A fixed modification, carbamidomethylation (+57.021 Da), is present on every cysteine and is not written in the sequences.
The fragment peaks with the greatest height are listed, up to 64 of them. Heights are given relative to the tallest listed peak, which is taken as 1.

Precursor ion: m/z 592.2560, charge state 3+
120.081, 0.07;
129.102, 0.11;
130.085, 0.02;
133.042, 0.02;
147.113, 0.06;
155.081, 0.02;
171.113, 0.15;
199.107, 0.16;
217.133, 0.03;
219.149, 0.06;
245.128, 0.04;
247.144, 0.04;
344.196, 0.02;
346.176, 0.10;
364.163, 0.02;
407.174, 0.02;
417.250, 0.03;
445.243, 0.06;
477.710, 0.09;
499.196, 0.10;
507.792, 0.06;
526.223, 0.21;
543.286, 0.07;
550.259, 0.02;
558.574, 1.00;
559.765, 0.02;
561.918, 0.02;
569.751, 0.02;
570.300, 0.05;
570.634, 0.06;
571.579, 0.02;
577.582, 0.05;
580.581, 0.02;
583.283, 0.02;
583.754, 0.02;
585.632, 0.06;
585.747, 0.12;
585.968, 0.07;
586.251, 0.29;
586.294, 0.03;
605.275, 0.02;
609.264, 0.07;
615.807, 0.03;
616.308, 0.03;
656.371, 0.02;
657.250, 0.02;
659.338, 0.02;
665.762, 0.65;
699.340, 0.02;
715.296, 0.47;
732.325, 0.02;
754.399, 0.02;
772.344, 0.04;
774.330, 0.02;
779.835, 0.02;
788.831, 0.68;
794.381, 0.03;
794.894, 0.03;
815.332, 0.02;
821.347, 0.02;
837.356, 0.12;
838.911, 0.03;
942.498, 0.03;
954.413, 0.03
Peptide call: TPFVCSECGKSCSQK
Probability correct: 99%
Modified residues: only the fixed ones; Elemental formula: C71H115N21O26S3; Monoisotopic mass: 1773.7484 Da; Matched intensity: 82%; Bonds covered: 9 of 14; Precursor neutral mass: 1773.746 Da; Order not shown by the fragments: S6-E7, G9-K10, S11-Q14
Peak assignments:
120.081, 0.07 [imm. F];
129.102, 0.11 [y1-H2O];
130.085, 0.02 [y1-NH3];
133.042, 0.02 [imm. C(cam)];
147.113, 0.06 [y1];
155.081, 0.02 [?];
171.113, 0.15 [a2];
199.107, 0.16 [b2];
217.133, 0.03 [internal PF-CO];
219.149, 0.06 [internal FV-CO];
245.128, 0.04 [internal PF];
247.144, 0.04 [internal FV];
344.196, 0.02 [y3-H2O];
346.176, 0.10 [b3];
364.163, 0.02 [?];
407.174, 0.02 [internal FVC];
417.250, 0.03 [a4];
445.243, 0.06 [b4];
477.710, 0.09 [y8^2];
499.196, 0.10 [?];
507.792, 0.06 [?];
526.223, 0.21 [y13^3];
543.286, 0.07 [?];
550.259, 0.02 [?];
558.574, 1.00 [y14^3];
559.765, 0.02 [?];
561.918, 0.02 [?];
569.751, 0.02 [?];
570.300, 0.05 [?];
570.634, 0.06 [?];
571.579, 0.02 [?];
577.582, 0.05 [?];
580.581, 0.02 [?];
583.283, 0.02 [?];
583.754, 0.02 [b10^2];
585.632, 0.06 [?];
585.747, 0.12 [y10^2];
585.968, 0.07 [?];
586.251, 0.29 [p-H2O^3];
586.294, 0.03 [?];
605.275, 0.02 [b5];
609.264, 0.07 [y5];
615.807, 0.03 [?];
616.308, 0.03 [?];
656.371, 0.02 [?];
657.250, 0.02 [y11-NH3^2];
659.338, 0.02 [?];
665.762, 0.65 [y11^2];
699.340, 0.02 [?];
715.296, 0.47 [y12^2];
732.325, 0.02 [?];
754.399, 0.02 [?];
772.344, 0.04 [?];
774.330, 0.02 [?];
779.835, 0.02 [?];
788.831, 0.68 [y13^2];
794.381, 0.03 [y7];
794.894, 0.03 [?];
815.332, 0.02 [?];
821.347, 0.02 [b7];
837.356, 0.12 [y14^2];
838.911, 0.03 [?];
942.498, 0.03 [?];
954.413, 0.03 [y8]

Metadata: Experimental condition: run type: standard. MS/MS fragmentation: HCD. Material: synthetic peptides.